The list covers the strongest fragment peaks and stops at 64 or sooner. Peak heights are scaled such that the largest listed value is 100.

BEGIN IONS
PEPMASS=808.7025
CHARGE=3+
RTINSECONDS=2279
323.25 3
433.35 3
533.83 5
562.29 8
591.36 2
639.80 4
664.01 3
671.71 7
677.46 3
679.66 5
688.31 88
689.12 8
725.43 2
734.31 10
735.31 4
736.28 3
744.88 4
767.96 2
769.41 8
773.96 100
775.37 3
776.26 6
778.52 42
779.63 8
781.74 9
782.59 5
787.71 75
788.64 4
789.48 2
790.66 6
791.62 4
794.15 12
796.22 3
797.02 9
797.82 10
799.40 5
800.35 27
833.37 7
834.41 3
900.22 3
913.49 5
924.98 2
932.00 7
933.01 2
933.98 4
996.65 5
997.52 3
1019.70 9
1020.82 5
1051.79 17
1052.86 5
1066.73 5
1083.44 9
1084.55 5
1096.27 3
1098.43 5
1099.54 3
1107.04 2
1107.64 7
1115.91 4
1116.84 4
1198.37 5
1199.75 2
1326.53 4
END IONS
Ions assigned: b2 323.25, y4 433.35, y5 562.29, y12^2 664.01, b19^3 688.31, b6 725.43, y7 734.31, y7 isotope 735.31, b14-18^2 or b14-17^2 787.71, y8 833.37, y8 isotope 834.41, b8 913.49, b17^2 932.00, y20^2 1051.79, y10 1083.44, y10 isotope 1084.55, b10 1098.43, b10 isotope 1099.54, y12 1326.53
Best match: [Carbamidomethyl]-HQGVM[Oxidation]VGMGQKDSYVGDEAQSK - 60% or H[Carbamidomethyl]QGVM[Oxidation]VGMGQKDSYVGDEAQSK - 30% or anything else - 10%
The fragments leave the site open.
Neutral mass: 2423.086 Da

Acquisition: The sample analysed here came from Mus musculus. Conditions of this sample: strain: C57BL/6J; material: soleus muscle; treatment: hypergravity. The protein sample was treated with trypsin for digestion. Measurements were performed with LTQ Orbitrap Elite as the instrument. Expect fragment mass errors of up to 0.5 m/z.